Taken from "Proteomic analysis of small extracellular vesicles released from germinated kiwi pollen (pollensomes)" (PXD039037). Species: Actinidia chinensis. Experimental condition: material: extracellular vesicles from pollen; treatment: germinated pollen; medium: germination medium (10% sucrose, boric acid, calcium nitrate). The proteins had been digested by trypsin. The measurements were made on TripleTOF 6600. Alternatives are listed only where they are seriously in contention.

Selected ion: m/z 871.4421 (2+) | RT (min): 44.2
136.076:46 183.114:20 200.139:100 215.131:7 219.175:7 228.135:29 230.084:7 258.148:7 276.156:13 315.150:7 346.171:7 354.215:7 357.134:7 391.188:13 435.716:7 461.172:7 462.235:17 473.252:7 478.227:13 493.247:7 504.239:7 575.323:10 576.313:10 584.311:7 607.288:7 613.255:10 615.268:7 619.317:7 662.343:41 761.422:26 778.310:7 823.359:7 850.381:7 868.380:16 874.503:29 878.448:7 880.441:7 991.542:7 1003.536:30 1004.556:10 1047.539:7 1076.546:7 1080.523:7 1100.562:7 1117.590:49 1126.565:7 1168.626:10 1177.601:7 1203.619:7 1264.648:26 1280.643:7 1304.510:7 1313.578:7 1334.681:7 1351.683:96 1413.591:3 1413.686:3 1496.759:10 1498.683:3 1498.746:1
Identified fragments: 276.156 is y2 | 462.235 is y3 | 575.323 is y4 | 662.343 is y5 | 761.422 is y6 | 874.503 is y7 | 1003.536 is y8 | 1117.590 is y9 | 1264.648 is y10 | 1351.683 is y11 | 228.135 is b2 | 478.227 is b4 | 868.380 is b7 | 1080.523 is b9 | 1280.643 is b11 | 258.148 is y2-H2O | 1100.562 is y9-NH3 | 1334.681 is y11-NH3 | 1496.759 is y12-H2O | 607.288 is b5-H2O | 850.381 is b7-H2O | 200.139 is a2 | 504.239 is FNEL internal | 136.076 is immonium Y
Best candidate: NIYSFNELVSLWEK - 99%
Modified residues: none; Formula: C82H120N18O24; Precursor error: -1.5 ppm; Matched intensity: 70%; Cleavages seen: 11 of 13; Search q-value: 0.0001; Precursor neutral mass: 1740.870 Da; Order taken from the database: N1-I2, E13-K14